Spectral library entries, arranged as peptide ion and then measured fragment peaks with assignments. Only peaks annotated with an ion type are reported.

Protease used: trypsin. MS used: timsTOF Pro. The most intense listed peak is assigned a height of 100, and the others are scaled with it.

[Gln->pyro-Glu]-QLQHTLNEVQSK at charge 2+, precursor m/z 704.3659
> 362.206 1 [y3]
> 462.250 4 [a4]
> 490.240 4 [b4]
> 528.283 4 [y9^2]
> 573.280 2 [b5-H2O]
> 590.320 2 [y5]
> 591.288 2 [b5]
> 592.306 2 [y10^2]
> 686.355 2 [b6-H2O]
> 695.357 7 [prec-H2O^2]
> 817.438 5 [y7]
> 818.422 1 [b7]
> 918.484 5 [y8]
> 929.439 1 [b8-H2O]
> 947.459 3 [b8]
> 1037.543 4 [y9-H2O]
> 1046.528 3 [b9]
> 1407.728 100 [prec]
Confidence: 99%

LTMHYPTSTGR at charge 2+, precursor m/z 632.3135
> 269.107 6 [int(MH)]
> 301.132 3 [int(HY)]
> 370.159 3 [int(TMH)]
> 432.170 6 [int(MHY)]
> 455.245 16 [a4]
> 483.242 20 [b4]
> 521.268 6 [y5]
> 525.244 4 [y9^2]
> 525.750 4 [y9^2+i]
> 533.218 4 [int(TMHY)]
> 600.313 4 [y6-H2O]
> 601.297 4 [y6-NH3]
> 618.322 100 [y6]
> 623.304 3 [prec-H2O^2]
> 646.305 14 [b5]
> 763.385 2 [y7-H2O]
> 781.387 66 [y7]
> 918.449 31 [y8]
> 1049.494 6 [y9]
> 1150.533 19 [y10]
> 1263.620 67 [prec]
Confidence: 99%

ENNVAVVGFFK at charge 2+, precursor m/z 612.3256
> 294.185 12 [y2]
> 340.125 14 [b3-H2O]
> 341.109 4 [b3-NH3]
> 358.139 6 [b3]
> 399.200 3 [int(NNVA)]
> 439.195 11 [b4-H2O]
> 441.250 9 [y3]
> 498.272 27 [y4]
> 528.242 5 [b5]
> 580.312 4 [y5-NH3]
> 597.341 50 [y5]
> 603.814 3 [prec-NH3^2]
> 696.411 30 [y6]
> 767.448 100 [y7]
> 866.516 19 [y8]
> 980.558 12 [y9]
Confidence: 99%

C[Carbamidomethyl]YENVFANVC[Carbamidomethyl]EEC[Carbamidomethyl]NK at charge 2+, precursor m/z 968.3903
> 421.192 2 [y3]
> 432.227 1 [int(NVFA)]
> 453.142 4 [b3]
> 567.186 4 [b4]
> 638.259 4 [a5]
> 649.227 2 [b5-NH3]
> 666.258 16 [b5]
> 679.274 5 [y5]
> 806.835 1 [y13^2]
> 813.322 6 [b6]
> 839.299 8 [y6]
> 867.331 2 [b7-NH3]
> 884.362 2 [b7]
> 938.377 3 [y7]
> 959.380 6 [prec-H2O^2]
> 998.403 2 [b8]
> 1052.421 5 [y8]
> 1097.474 4 [b9]
> 1123.452 6 [y9]
> 1270.520 7 [y10]
> 1935.769 100 [prec]
Confidence: 99%